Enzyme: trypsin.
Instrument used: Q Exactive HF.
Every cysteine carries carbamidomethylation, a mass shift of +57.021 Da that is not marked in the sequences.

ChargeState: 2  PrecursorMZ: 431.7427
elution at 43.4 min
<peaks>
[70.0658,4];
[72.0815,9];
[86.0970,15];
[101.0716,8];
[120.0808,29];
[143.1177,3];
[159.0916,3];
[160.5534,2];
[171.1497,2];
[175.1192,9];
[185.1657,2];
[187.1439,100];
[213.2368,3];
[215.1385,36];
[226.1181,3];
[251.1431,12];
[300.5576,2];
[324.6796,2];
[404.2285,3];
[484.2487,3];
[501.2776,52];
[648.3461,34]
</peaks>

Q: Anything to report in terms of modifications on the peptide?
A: No, none to report.

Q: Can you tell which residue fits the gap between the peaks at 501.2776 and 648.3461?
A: Measured gap 147.0685 versus residue mass 147.0684: a match to phenylalanine (F).

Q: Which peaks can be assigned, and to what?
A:
- 175.12: y1+ +R
- 404.23: y3+ +QT
- 501.28: y4+ +P
- 251.14: y4++
- 648.35: y5+ +F
- 324.68: y5++
- 215.14: b2+ +TL
- 484.25: y4-NH3+
- 187.14: a2+
- 226.12: int(PQ)
- 70.07: immonium P
- 86.10: immonium L/I
- 101.07: immonium Q
- 120.08: immonium F

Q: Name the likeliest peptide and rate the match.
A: TLFPQTR
Confidence: 98%
Other candidates: none close

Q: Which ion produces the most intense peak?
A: You are looking at a2+ at m/z 187.1439, which corresponds to the first 2 residues (TL), charge 1+, minus CO.